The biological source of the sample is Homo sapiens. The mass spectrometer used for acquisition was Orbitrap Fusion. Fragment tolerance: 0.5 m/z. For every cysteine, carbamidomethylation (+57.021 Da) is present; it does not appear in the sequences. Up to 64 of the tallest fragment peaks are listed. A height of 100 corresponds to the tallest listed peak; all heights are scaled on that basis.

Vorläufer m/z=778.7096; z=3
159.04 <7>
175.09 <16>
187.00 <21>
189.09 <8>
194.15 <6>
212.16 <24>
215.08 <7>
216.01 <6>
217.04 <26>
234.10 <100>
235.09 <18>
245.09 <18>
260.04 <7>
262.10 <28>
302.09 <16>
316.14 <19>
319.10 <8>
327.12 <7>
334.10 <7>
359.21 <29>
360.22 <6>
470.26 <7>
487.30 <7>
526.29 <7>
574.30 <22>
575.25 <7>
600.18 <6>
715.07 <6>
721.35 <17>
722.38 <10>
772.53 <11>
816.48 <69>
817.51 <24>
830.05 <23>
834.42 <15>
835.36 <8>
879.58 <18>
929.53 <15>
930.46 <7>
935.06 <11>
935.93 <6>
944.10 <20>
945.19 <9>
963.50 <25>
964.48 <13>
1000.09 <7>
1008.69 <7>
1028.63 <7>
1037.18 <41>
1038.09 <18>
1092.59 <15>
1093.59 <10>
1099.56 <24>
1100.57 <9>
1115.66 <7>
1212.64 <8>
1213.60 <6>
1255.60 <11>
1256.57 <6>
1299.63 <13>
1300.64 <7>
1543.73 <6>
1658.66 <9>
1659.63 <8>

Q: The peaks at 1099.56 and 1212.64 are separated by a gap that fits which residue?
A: The distance between the peaks is 113.08, which fits the residue mass of leucine or isoleucine (L/I), 113.08.

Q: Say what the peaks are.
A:
- 212.16: y2
- 359.21: y3
- 487.30: y4
- 574.30: y5
- 721.35: y6
- 834.42: y7
- 963.50: y8
- 1099.56: y9
- 1212.64: y10
- 1299.63: y11
- 715.07: y12 2+
- 1543.73: y13
- 772.53: y13 2+
- 1658.66: y14
- 830.05: y14 2+
- 879.58: y15 2+
- 944.10: y16 2+
- 1008.69: y17 2+
- 1037.18: y18 2+
- 262.10: b2
- 319.10: b3
- 194.15: y2-H2O
- 470.26: y4-NH3
- 816.48: y7-H2O
- 935.06: y16-H2O 2+
- 245.09: b2-NH3
- 302.09: b3-NH3
- 234.10: a2
- 360.22: y3 isotope
- 575.25: y5 isotope
- 722.38: y6 isotope
- 817.51: y7-H2O isotope
- 835.36: y7 isotope
- 964.48: y8 isotope
- 1100.57: y9 isotope
- 1213.60: y10 isotope
- 1300.64: y11 isotope
- 1659.63: y14 isotope

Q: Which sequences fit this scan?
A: NFGEEVDDESLK[Label:13C(6)15N(2)]ELFSQFGK[Label:13C(6)15N(2)] (confidence 0.99)